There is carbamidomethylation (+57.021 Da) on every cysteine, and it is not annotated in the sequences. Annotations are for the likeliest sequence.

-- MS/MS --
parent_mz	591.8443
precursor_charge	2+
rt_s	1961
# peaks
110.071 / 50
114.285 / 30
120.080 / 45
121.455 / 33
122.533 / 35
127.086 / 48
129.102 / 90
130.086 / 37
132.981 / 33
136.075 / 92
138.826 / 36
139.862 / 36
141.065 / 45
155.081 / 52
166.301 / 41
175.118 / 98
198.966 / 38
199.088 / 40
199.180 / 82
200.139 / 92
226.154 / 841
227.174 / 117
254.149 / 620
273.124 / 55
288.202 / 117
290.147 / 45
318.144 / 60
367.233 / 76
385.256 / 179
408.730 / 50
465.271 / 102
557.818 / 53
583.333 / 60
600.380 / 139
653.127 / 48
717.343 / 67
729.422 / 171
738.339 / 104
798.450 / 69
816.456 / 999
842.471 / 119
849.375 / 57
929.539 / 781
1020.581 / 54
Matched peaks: y1+ +R at 175.118, y2+ +L at 288.202, y3+ +P at 385.256, y5+ +SK at 600.380, y6+ +E at 729.422, y7+ +S at 816.456, y7++ at 408.730, y8+ +L at 929.539, y8++ at 465.271, b1+ +[+26.0157]-N at 141.065, b2+ +L at 254.149, b3+ +L at 367.233, a2+ at 226.154, p-NH3++ at 583.333, LL-CO internal at 199.180, LL internal at 227.174
Peptide matches:
- [+26.0157]-NLLSESKPLR	very likely, 85%
Mods: an acetaldehyde adduct on the N-terminus
Precursor error: -2.3 ppm
Cleavages seen: 8 of 9
From protein: GCN5-related N-acetyltransferase (Fjoh_2015, A5FIB9)
Residues: 136-145
Taxon: Flavobacterium johnsoniae

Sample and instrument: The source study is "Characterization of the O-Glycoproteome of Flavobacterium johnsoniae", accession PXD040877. The sample originates from Flavobacterium johnsoniae UW101. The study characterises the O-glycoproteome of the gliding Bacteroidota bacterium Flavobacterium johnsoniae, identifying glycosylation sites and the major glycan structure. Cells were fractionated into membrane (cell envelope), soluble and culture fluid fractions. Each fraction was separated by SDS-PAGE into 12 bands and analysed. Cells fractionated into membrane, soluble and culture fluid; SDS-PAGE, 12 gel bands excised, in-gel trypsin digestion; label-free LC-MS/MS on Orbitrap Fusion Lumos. Conditions of this sample: strain: UW101; extract: SDS-PAGE gel bands, trypsin digest. The digestion used trypsin. Measured on Orbitrap Fusion Lumos.